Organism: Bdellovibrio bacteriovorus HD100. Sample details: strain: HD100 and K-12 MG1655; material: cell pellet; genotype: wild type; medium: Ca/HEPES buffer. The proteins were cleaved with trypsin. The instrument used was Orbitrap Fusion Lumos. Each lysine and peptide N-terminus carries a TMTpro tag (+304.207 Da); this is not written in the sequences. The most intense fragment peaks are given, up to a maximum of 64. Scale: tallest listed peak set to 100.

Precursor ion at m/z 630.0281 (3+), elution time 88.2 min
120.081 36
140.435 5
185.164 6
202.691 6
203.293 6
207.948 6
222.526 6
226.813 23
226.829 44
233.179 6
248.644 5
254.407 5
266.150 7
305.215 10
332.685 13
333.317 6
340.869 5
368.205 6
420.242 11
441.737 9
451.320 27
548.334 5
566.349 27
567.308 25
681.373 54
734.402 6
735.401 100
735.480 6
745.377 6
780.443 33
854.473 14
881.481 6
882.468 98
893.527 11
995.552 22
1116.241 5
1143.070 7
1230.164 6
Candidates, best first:
#1 DFPAFIIVDDK, probability 0.50
#2 DFPAFILVDDK, probability 0.50
Leucine and isoleucine cannot be told apart here.
Measured neutral mass: 1887.062 Da
Annotation for the leading candidate: y1+ = 451.32 | y2+ = 566.35 | y3+ = 681.37 | y4+ = 780.44 | y5+ = 893.53 | b1+ = 420.24 | b2+ = 567.31 | b4+ = 735.40 | b5+ = 882.47 | b6+ = 995.55 | y2-H2O+ = 548.33 | a5+ = 854.47 | imm. F = 120.08 | tag ion = 305.22